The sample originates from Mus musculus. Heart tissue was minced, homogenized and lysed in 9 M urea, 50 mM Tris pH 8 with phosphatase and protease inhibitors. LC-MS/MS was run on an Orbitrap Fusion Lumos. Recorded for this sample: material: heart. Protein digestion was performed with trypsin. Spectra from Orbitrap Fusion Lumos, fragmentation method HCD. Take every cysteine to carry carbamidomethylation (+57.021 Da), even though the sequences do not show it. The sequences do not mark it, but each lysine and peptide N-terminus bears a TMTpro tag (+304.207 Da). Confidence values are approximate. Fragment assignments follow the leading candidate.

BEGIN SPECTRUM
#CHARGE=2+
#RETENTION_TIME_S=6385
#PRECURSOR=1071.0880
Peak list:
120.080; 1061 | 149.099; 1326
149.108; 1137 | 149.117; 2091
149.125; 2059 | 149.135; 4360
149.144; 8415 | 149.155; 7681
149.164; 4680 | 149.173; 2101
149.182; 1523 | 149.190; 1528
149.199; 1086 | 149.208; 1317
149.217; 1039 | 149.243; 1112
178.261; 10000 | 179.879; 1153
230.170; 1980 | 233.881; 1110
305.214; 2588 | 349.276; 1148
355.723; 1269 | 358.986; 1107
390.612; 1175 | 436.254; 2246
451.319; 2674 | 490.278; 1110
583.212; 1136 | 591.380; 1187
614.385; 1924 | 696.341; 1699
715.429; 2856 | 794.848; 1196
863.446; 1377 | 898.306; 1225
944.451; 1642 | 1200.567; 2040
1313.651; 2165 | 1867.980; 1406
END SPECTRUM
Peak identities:
451.319,y1
614.385,y2
715.429,y3
436.254,b1
696.341,b3
944.451,b5
1200.567,b7
1313.651,b8
120.080,Imm-F
305.214,whole tag
Peptide call: MMETFQQLITYK
P(correct): 99%
Modifications: only the fixed ones
Chemical formula: C85[13C]14H159N17[15N]4O26S2
Bonds covered: 8 of 11
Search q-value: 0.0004
Protein: Ubiquitin-protein ligase E3A (Ube3a, O08759)
Organism: Mus musculus
Measured neutral mass: 2140.161 Da
Stretches of unproven order: M2-E3, T4-F5